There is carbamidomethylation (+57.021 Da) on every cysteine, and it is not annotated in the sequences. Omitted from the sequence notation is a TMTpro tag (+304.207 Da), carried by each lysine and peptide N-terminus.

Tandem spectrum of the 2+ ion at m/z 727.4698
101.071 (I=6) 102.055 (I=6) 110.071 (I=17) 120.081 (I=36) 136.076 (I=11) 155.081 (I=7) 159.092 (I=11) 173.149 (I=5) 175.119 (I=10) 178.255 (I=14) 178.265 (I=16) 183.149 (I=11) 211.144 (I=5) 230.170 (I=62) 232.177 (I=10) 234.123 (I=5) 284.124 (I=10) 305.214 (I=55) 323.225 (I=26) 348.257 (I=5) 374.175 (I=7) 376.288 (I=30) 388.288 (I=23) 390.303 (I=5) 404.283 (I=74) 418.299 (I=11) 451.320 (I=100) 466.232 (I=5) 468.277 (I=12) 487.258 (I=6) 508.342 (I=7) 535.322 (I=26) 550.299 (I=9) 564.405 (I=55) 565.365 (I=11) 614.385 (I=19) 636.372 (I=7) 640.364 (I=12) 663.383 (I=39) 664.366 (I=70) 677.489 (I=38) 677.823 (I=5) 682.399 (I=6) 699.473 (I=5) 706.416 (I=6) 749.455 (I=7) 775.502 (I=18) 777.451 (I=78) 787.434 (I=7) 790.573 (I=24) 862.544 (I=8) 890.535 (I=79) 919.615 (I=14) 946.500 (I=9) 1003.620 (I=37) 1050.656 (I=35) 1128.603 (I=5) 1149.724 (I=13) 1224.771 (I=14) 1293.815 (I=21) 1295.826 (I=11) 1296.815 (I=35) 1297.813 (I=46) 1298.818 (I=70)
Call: VMELLLK (98%)
Modified residues: only the fixed ones; Monoisotopic mass: 1452.9235 Da; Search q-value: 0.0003; Neutral mass: 1452.925 Da; Order taken from the database: none
Explained peaks: immonium E at 102.055; whole tag at 305.214; internal MEL at 374.175; a1 at 376.288; b1 at 404.283; y1 at 451.320; internal MELL at 487.258; b2 at 535.322; y2 at 564.405; a3 at 636.372; b3 at 664.366; y3 at 677.489; a4 at 749.455; b4 at 777.451; y4 at 790.573; a5 at 862.544; b5 at 890.535; y5 at 919.615; b6 at 1003.620; y6 at 1050.656

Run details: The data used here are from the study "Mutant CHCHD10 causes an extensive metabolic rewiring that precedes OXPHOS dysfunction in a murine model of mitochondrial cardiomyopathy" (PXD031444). The sample comes from Mus musculus. Digestion of the proteins employed trypsin. Recorded with HCD fragmentation (instrument: Orbitrap Fusion Lumos).